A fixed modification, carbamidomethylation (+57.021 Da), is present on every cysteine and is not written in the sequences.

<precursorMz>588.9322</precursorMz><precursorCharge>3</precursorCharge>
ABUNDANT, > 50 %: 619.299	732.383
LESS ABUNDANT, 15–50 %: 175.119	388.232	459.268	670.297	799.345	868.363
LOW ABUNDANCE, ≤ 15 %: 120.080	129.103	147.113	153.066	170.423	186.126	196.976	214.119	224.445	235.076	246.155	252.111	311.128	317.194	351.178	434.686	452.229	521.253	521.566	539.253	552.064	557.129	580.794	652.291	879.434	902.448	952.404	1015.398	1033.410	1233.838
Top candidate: HNVTSMESM[Oxidation]LCAAAAR
P(correct): 99%
Modified residues: oxidation on M9 | Formula: C69H117N23O25S3 | Calculated mass: 1763.7753 Da | Mass error: -0.3 ppm | Share of listed intensity explained: 85% | Backbone bonds with an ion: 13 of 15 | Order taken from the database: H1-N2, S8-M9
Ions assigned: 175.119 [y(1)], 186.126 [int NV-CO], 214.119 [int NV], 235.076 [int SM[Oxidation]], 246.155 [y(2)], 252.111 [b(2)], 317.194 [y(3)], 351.178 [b(3)], 388.232 [y(4)], 434.686 [b(8)-H2O 2+], 452.229 [b(4)], 459.268 [y(5)], 521.253 [b(5)-H2O], 539.253 [b(5)], 619.299 [y(6)], 652.291 [b(6)-H2O], 670.297 [b(6)], 732.383 [y(7)], 799.345 [b(7)], 868.363 [b(8)-H2O], 902.448 [y(9)-CH4SO], 1015.398 [b(9)-H2O], 1033.410 [b(9)]

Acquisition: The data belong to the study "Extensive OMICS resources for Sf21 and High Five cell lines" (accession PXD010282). Species listed for the study: Spodoptera frugiperda and Trichoplusia ni. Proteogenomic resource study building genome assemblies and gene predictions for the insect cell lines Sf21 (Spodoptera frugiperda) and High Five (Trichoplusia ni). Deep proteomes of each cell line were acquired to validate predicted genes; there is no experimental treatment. Sample conditions: strain: High Five; material: cells; extract: tryptic peptides, high pH reversed-phase prefractionated; method: MaxQuant Andromeda peak list, HCD FTMS. Cleaved with trypsin. These are deconvoluted peaks, so an ion of higher charge, the precursor included, can appear at its 1+ m/z.